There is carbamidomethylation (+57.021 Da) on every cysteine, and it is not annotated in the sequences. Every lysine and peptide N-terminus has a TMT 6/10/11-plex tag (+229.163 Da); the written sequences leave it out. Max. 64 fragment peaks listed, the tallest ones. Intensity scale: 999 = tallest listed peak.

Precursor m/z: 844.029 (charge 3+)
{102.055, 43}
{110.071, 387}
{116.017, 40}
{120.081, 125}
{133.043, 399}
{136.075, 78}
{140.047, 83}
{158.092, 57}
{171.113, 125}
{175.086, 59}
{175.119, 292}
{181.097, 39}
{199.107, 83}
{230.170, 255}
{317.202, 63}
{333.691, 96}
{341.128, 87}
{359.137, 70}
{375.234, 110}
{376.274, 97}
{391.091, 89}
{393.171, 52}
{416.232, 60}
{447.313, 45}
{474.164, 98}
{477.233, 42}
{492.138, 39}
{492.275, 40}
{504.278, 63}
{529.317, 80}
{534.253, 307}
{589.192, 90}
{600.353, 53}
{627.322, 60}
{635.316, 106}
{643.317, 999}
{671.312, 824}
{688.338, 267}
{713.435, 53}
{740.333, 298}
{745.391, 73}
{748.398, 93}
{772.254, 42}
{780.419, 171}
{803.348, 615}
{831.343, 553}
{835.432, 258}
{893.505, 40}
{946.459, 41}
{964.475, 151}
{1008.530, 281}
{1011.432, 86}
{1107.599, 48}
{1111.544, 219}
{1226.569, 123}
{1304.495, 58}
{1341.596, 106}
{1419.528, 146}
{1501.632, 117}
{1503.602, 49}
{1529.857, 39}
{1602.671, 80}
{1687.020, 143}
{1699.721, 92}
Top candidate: SCGHCPTCDDFESLMETVR
Reliability: 99%
Calculated mass: 2529.0596 Da
Bond coverage: 17 of 18
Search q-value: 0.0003
Protein match: Uncharacterized protein (NEMVEDRAFT_v1g163197, A7RVK5)
Order not fixed by the main ion series: T17-V18
Labelled peaks:
- imm(E), 102.055
- imm(H), 110.071
- imm(F), 120.081
- imm(C(cam)), 133.043
- y1-17, 158.092
- int. PT-28, 171.113
- y1, 175.119
- int. PT-18, 181.097
- int. PT, 199.107
- cleaved tag, 230.170
- b1, 317.202
- int. CPT-18, 341.128
- int. CPT, 359.137
- y3, 375.234
- int. CDD, 391.091
- int. PTCD, 474.164
- b2, 477.233
- int. TCDD, 492.138
- y4, 504.278
- b3, 534.253
- int. PTCDD, 589.192
- y5, 635.316
- a4, 643.317
- b4, 671.312
- y6, 748.398
- a5, 803.348
- b5, 831.343
- y7, 835.432
- y8-18, 946.459
- y8, 964.475
- b7-18, 1011.432
- y9, 1111.544
- y10, 1226.569
- b9, 1304.495
- y11, 1341.596
- b10, 1419.528
- y12, 1501.632
- y13, 1602.671
- y14, 1699.721

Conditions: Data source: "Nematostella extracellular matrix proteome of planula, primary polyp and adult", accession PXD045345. The sample was taken from Nematostella vectensis. Sample details: material: decellularized mesoglea (extracellular matrix). Proteins were digested with trypsin. MS used: Q Exactive.